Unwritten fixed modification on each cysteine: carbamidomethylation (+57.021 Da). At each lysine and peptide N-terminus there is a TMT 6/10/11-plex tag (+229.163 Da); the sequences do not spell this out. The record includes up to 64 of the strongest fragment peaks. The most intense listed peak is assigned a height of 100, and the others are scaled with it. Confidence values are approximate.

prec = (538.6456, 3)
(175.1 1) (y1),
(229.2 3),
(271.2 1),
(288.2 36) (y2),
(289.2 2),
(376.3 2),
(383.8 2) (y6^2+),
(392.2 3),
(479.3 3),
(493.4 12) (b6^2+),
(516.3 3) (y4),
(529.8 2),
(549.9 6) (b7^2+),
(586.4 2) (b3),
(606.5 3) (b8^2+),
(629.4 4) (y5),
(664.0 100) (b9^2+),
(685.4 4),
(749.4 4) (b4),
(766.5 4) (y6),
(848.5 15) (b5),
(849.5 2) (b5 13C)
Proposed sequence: VEQYVHLLDIR (confidence 0.99)
PTMs: only the fixed ones | Chemical formula: C71[13C]4H121N18[15N]O20 | Theoretical neutral mass: 1612.9140 Da | Share of listed intensity explained: 91% | Cleavages seen: 8 of 10 | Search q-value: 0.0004 | Species: Homo sapiens | Observed mass: 1612.915 Da

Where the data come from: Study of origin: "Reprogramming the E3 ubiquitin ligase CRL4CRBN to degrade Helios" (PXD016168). Species: Homo sapiens. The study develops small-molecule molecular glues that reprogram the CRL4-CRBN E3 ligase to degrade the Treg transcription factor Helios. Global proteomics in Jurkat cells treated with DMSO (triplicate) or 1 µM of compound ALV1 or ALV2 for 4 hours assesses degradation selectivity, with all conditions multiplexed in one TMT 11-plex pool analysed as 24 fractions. The enzyme used for digestion was trypsin. Instrument = Orbitrap Fusion Lumos; fragmentation = CID. Fragment tolerance: 0.5 m/z.